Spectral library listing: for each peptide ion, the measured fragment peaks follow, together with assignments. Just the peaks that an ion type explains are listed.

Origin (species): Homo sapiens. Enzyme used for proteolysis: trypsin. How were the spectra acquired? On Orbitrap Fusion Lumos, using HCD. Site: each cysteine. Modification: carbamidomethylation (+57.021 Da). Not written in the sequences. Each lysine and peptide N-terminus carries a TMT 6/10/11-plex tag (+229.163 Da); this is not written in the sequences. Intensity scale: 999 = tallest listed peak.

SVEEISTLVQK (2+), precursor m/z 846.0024
228.13 54 VQ internal
230.17 999 tag ion
289.21 62 a1
317.20 214 b1
376.28 344 y1
388.28 106 a2
416.27 140 b2
504.33 339 y2
517.32 64 a3
545.31 246 b3
603.40 196 y3
646.36 123 a4
674.36 527 b4
716.49 97 y4
759.44 57 a5
787.44 281 b5
817.53 139 y5
837.00 225 parent-H2O^2
874.47 206 b6
904.56 319 y6
957.51 187 b7-H2O
975.52 199 b7
1070.59 157 b8-H2O
1088.59 266 b8
1146.69 124 y8
1187.66 199 b9
1275.73 143 y9
1315.72 64 b10
Assignment confidence: confident, 99%